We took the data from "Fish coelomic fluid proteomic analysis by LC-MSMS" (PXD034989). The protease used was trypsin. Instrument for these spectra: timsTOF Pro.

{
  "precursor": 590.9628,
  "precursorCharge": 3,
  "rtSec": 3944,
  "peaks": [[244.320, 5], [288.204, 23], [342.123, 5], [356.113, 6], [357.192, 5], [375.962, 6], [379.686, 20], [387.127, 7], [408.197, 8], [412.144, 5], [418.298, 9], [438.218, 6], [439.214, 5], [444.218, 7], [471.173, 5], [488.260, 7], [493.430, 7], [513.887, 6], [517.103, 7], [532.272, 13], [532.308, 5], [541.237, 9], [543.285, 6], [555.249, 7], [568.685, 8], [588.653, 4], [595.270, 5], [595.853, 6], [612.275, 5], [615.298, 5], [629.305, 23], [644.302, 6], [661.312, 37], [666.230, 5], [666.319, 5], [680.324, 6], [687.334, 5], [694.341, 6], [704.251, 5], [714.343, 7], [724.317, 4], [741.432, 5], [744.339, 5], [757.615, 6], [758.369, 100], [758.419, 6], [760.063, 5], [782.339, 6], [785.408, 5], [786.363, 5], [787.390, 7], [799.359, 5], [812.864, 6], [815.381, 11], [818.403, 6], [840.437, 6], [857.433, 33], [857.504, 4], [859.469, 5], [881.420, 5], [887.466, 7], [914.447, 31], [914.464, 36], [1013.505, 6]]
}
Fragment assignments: y2 +IR at 288.204 | y4 +DE at 532.272 | y5 +E at 661.312 | y6 +P at 758.369 | y6 2+ at 379.686 | y7 +V at 857.433 | b3 +KEW at 444.218 | b5 +NA at 629.305 | b6 +W at 815.381 | b6 2+ at 408.197 | b7 +V at 914.447 | b8 +V at 1013.505 | b4-NH3 at 541.237 | b5-NH3 at 612.275 | a6 at 787.390 | int AWV at 357.192 | int PEDE at 471.173
Plausible peptides: {"KEWNAWVVPEDEIR": "99%"}
Modified residues: none; Precursor error: -4.0 ppm; Backbone bonds with an ion: 8 of 13; Order taken from the database: K1-W3, N4-A5, D11-E12, I13-R14